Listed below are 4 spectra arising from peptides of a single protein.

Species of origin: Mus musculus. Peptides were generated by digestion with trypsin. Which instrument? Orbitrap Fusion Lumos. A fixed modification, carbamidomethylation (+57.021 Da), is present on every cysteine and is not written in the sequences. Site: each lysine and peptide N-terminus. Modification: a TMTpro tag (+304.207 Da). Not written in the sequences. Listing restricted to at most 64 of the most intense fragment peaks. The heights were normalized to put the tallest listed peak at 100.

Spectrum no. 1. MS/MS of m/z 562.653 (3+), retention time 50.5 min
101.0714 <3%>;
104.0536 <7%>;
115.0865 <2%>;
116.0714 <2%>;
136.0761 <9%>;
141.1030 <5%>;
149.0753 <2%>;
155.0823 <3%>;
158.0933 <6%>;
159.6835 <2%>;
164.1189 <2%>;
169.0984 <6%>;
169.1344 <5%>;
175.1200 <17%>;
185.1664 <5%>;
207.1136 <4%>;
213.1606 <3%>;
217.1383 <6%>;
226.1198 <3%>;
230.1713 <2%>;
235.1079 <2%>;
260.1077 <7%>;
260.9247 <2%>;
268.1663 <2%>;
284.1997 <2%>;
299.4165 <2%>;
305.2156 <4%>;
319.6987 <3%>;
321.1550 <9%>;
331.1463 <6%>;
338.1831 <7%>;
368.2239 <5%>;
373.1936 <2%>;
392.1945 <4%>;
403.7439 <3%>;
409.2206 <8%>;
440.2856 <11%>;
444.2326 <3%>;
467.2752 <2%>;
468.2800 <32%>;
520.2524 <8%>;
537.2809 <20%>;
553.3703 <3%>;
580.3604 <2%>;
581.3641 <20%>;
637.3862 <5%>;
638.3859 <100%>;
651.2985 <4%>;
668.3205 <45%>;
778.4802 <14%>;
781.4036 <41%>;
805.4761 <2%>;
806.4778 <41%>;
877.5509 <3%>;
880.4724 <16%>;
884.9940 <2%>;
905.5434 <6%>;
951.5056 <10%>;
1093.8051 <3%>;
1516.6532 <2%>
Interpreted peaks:
y1 +R	175.1200
y2 +Y	338.1831
y3 +A	409.2206
y4 +Q	537.2809
y5 +M	668.3205
y6 +L	781.4036
y7 +V	880.4724
y8 +A	951.5056
b1 +Y	468.2800
b2 +L	581.3641
b3 +G	638.3859
b5 +PA	806.4778
b6 +V	905.5434
y1-NH3	158.0933
y2-NH3	321.1550
y3-NH3	392.1945
y4-NH3	520.2524
y5-NH3	651.2985
a1	440.2856
a2	553.3703
a5	778.4802
a6	877.5509
internal PA-CO	141.1030
internal GP	155.0823
internal PA	169.0984
internal VL-CO	185.1664
internal AY-CO	207.1136
internal VL	213.1606
internal GPA	226.1198
internal AY	235.1079
internal MQ	260.1077
internal LGP	268.1663
internal AVL	284.1997
internal MQA	331.1463
internal LMQ	373.1936
imm(Q)	101.0714
imm(M)	104.0536
imm(Y)	136.0761
intact tag	305.2156
Plausible peptides:
- YLGPAVLMQAYR	confident

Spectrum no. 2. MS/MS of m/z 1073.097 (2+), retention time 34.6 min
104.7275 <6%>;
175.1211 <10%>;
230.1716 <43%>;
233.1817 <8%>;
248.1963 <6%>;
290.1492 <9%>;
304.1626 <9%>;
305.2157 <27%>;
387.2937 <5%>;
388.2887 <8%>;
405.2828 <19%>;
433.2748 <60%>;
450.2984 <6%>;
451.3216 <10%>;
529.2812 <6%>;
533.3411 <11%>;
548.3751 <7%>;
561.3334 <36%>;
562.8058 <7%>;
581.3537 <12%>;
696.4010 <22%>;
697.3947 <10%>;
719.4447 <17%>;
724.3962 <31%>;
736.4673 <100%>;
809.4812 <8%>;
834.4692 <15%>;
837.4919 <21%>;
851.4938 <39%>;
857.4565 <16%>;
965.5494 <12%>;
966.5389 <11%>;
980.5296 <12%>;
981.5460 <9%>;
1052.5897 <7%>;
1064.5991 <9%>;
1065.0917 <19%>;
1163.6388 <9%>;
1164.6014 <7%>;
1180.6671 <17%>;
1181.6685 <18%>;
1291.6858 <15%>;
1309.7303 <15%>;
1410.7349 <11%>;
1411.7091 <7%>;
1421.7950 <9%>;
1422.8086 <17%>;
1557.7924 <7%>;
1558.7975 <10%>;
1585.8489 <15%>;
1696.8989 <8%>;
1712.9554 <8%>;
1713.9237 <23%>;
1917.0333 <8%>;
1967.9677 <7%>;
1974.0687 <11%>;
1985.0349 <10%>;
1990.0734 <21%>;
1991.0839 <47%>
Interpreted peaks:
y1 +K	451.3216
y3 +RE	736.4673
y4 +D	851.4938
y5 +E	980.5296
y7 +SI	1180.6671
y9 +LQ	1421.7950
b1 +Q	433.2748
b2 +Q	561.3334
b3 +Y	724.3962
b4 +L	837.4919
b5 +Q	965.5494
y3-NH3	719.4447
y4-NH3	834.4692
y7-NH3	1163.6388
y8-NH3	1291.6858
a1	405.2828
a2	533.3411
a3	696.4010
intact tag	305.2157
y7 isotope	1181.6685
Plausible peptides:
- QQYLQSIEDREK	confident

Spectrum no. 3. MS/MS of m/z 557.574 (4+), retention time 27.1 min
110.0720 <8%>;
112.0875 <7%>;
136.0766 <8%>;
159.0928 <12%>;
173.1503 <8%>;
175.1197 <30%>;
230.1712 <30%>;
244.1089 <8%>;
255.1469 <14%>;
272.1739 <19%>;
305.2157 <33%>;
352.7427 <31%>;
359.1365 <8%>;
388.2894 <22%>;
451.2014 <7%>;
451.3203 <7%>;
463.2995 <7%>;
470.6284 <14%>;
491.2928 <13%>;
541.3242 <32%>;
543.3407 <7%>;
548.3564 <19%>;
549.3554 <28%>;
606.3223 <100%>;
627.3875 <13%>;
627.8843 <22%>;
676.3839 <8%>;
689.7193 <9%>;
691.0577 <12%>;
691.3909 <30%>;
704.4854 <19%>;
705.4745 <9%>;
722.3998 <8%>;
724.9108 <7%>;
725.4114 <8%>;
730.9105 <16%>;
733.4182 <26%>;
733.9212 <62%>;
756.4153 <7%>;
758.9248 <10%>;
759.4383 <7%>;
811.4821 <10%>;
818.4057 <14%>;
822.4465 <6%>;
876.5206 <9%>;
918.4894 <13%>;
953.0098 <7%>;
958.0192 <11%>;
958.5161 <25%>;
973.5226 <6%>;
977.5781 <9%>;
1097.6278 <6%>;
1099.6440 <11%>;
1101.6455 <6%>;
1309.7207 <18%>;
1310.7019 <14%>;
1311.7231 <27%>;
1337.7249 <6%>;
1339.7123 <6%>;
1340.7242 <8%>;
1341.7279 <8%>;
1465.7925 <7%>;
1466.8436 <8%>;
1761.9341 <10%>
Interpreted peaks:
y1 +R	175.1197
y2 +P	272.1739
y3 +K	704.4854
y3++	352.7427
y5 +GD	876.5206
y6 +T	977.5781
y7+++ +K	470.6284
y9++ +PD	811.4821
y9+++	541.3242
b1 +W	491.2928
b2 +D	606.3223
b4 +PD	818.4057
b6++ +KT	676.3839
y2-NH3	255.1469
a1	463.2995
internal PDKTGD	918.4894
imm(R-NH3)	112.0875
imm(W)	159.0928
intact tag	305.2157
Plausible peptides:
- WDPDKTGDKPR	confident

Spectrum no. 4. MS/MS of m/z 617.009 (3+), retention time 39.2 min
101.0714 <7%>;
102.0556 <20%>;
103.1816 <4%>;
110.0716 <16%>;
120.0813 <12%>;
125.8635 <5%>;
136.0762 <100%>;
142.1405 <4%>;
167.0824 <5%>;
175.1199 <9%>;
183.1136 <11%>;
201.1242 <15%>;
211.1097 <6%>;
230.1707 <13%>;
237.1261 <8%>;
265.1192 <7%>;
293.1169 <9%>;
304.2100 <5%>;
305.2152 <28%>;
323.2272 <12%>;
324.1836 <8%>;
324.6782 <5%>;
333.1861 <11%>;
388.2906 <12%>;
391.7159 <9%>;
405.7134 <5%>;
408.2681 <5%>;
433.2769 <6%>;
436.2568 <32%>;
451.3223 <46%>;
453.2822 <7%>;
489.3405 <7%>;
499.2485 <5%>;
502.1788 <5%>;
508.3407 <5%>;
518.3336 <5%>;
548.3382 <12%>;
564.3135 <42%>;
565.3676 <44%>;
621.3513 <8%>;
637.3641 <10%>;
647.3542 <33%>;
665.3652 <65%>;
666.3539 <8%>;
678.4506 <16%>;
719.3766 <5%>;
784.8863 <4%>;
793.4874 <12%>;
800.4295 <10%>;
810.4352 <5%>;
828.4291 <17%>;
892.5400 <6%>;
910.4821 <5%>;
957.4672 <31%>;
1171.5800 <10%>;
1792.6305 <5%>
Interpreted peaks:
y1 +K	451.3223
y2 +N	565.3676
y3 +L	678.4506
y4 +D	793.4874
y5 +V	892.5400
b1 +M	436.2568
b2 +Q	564.3135
b3 +T	665.3652
b4 +Y	828.4291
b5 +E	957.4672
b7 +VD	1171.5800
y2-NH3	548.3382
b3-H2O	647.3542
a1	408.2681
a3	637.3641
a4	800.4295
internal TY-CO	237.1261
internal TY	265.1192
internal YE	293.1169
imm(Q)	101.0714
imm(E)	102.0556
imm(Y)	136.0762
intact tag	305.2152
Plausible peptides:
- MQTYEVDLNK	confident

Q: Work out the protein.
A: Succinate dehydrogenase [ubiquinone] iron-sulfur subunit, mitochondrial (Sdhb, Q9CQA3).

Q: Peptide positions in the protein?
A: WDPDKTGDKPR (49-59), MQTYEVDLNK (60-69), QQYLQSIEDREK (170-181), YLGPAVLMQAYR (208-219).

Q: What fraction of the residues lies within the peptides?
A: 45 of its 282 residues (16%).